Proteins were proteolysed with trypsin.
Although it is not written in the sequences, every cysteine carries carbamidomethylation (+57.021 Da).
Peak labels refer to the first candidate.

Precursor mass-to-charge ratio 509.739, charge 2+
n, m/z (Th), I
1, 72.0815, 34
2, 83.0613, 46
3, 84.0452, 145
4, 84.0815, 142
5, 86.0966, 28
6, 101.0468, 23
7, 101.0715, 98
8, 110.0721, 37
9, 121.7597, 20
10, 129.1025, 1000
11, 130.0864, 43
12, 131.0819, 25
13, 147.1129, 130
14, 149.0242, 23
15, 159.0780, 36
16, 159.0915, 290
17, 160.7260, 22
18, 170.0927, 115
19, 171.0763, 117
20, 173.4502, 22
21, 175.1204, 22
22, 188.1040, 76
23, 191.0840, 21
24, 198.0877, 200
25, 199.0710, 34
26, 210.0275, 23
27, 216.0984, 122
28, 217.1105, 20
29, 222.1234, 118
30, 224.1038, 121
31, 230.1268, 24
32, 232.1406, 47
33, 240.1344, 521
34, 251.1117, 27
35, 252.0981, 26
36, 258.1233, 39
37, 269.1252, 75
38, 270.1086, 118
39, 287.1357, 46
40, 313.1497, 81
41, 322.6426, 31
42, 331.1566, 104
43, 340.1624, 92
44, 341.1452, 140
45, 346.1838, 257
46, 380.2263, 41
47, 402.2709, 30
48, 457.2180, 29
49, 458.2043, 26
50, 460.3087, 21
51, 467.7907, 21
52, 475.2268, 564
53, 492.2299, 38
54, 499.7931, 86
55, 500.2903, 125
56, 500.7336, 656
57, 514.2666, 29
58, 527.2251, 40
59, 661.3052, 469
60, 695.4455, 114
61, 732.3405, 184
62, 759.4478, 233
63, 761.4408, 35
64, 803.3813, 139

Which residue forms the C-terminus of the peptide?
Arginine, written R.

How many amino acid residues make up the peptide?
9 amino acid residues.

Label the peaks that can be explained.
E-H2O immonium: 84.0452
a(1): 101.0715
SA-CO internal: 131.0819
SA internal: 159.0780
W immonium: 159.0915
y(1): 175.1204
a(2): 188.1040
b(2)-H2O: 198.0877
b(2)-NH3: 199.0710
b(2): 216.0984
y(2): 232.1406
AW internal: 258.1233
b(3)-H2O: 269.1252
b(3)-NH3: 270.1086
b(3): 287.1357
y(5)-NH3++: 322.6426
y(5)++: 331.1566
b(4)-H2O: 340.1624
b(4)-NH3: 341.1452
y(3): 346.1838
y(4)-H2O: 457.2180
y(4)-NH3: 458.2043
y(4): 475.2268
p-H2O++: 500.7336
b(5)-NH3: 527.2251
y(5): 661.3052
y(6): 732.3405
y(7): 803.3813

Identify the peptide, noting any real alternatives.
QSAAWENGR
P(correct): 99%

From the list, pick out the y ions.
y1, y2, y3, y4, y5, y6 and y7.